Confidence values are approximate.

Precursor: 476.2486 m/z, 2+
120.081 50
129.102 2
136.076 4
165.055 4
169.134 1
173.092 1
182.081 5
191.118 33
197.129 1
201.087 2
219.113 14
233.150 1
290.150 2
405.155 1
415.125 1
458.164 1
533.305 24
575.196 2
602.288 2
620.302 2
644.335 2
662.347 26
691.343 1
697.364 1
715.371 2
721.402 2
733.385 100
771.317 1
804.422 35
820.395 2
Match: FAAEGRSTL (confidence 0.99)
Modifications: none; Chemical formula: C41H66N12O14; Monoisotopic mass: 950.4821 Da; Share of listed intensity explained: 90%; Backbone bonds with an ion: 6 of 8; Protein: BRISC complex subunit Abraxas 2 (ABRAXAS2, Q15018); Residues: 288-296; Observed mass: 950.483 Da; Residues the ladder does not order: G5-S7
Fragment assignments: immonium F (120.08), int AE-28 (173.09), a2 (191.12), int AE (201.09), b2 (219.11), y2 (233.15), b3 (290.15), y5 (533.31), y6-18 (644.34), y6 (662.35), y7-18 (715.37), y7 (733.39), y8 (804.42), b8 (820.40)

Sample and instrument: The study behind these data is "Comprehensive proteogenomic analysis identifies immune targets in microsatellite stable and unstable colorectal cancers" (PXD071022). Sample: Homo sapiens. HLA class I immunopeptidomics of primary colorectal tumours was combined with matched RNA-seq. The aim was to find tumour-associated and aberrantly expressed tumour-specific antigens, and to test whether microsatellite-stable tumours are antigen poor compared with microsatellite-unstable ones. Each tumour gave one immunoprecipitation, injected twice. Recorded for this sample: material: primary tumor tissue (large intestine); clinical group: colorectal adenocarcinoma; extract: HLA class I peptides (W6/32 immunoprecipitation). The peptides under study were measured in the absence of a protease digestion step. Instrument used: Orbitrap Ascend.